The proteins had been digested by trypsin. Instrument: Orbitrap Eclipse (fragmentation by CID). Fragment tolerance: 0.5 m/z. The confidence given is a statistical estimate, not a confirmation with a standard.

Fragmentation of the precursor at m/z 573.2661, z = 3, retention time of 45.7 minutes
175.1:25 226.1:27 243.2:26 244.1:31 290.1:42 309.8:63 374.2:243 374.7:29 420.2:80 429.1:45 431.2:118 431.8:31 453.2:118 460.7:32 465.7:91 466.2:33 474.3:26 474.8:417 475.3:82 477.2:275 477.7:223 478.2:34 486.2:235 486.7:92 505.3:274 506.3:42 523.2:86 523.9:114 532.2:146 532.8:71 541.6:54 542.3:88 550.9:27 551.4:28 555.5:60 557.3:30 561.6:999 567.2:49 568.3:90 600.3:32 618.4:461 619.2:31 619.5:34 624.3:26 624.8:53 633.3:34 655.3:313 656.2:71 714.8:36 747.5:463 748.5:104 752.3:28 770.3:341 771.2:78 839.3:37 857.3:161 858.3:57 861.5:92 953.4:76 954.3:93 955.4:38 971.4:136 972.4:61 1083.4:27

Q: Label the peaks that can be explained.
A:
747.5 → b4
618.4 → b3
474.8 → b6(2+)
770.3 → y6
655.3 → y5
477.2 → y8-H2O(2+) or a2
505.3 → b2
374.2 → b4(2+)
486.2 → y8(2+)
857.3 → y7
532.2 → b7(2+)
971.4 → y8
431.2 → b5(2+)
453.2 → y3
748.5 → b4 M+1
954.3 → y8-NH3
861.5 → b5
465.7 → b6-H2O(2+)
568.3 → y4
523.2 → b7-H2O(2+)
420.2 → y7-H2O(2+)
771.2 → y6 M+1
953.4 → y8-H2O
656.2 → y5 M+1
972.4 → y8 M+1
858.3 → y7 M+1
429.1 → y7(2+)
506.3 → b2 M+1
290.1 → y2
955.4 → y8-NH3 M+1
714.8 → b10(2+)
633.3 → b9(2+)
600.3 → b3-H2O
619.2 → b3 M+1
752.3 → y6-H2O
1083.4 → y9-NH3
550.9 → y9(2+)
624.3 → b9-H2O(2+)
175.1 → y1

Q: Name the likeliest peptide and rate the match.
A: (+304.21)-AEIENSDSDYDR
Certainty: secure, 99%

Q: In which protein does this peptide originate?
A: Chaperonin GroEL (groL, A0ABY3WTB7), residues 349 to 360 (other genes whose proteins hold it: 1).

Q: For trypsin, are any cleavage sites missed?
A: No, none.

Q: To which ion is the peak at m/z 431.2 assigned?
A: Peak m/z 431.2 -> b5(2+): the first 5 residues (AEIEN), charge 2+.

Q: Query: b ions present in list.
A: b2, b3, b4, b5, b6, b7, b9 and b10.